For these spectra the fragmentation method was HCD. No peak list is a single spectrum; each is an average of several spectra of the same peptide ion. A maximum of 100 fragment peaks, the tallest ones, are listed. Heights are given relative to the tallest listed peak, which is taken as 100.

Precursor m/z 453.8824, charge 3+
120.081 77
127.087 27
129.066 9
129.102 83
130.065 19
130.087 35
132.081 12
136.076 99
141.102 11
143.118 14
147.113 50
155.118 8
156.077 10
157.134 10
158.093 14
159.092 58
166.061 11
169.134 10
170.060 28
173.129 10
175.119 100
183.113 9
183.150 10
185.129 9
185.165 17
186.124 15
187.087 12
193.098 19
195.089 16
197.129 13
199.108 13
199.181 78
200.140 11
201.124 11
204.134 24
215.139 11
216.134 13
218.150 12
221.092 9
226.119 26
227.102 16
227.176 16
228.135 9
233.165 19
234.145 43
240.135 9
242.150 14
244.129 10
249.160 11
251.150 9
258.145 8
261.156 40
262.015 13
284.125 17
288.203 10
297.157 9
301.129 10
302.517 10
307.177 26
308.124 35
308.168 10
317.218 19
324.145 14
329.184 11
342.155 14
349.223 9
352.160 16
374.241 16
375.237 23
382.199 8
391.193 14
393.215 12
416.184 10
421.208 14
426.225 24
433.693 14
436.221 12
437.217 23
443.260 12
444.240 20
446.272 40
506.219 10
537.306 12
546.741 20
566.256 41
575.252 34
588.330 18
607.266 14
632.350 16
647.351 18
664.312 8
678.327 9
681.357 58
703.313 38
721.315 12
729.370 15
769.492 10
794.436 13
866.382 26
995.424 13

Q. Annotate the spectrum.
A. 175.119 y1, 437.217 y3, 566.256 y4, 703.313 y5, 352.160 y5++, 866.382 y6, 433.693 y6++, 995.424 y7, 546.741 y8++, 575.252 y9++, 416.184 y10+++, 158.093 y1-NH3, 183.150 a2, 284.125 internal-GPE, 120.081 F immonium, 136.076 Y immonium

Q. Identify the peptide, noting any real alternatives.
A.
  LPGPEYHEFDR, very high, 99%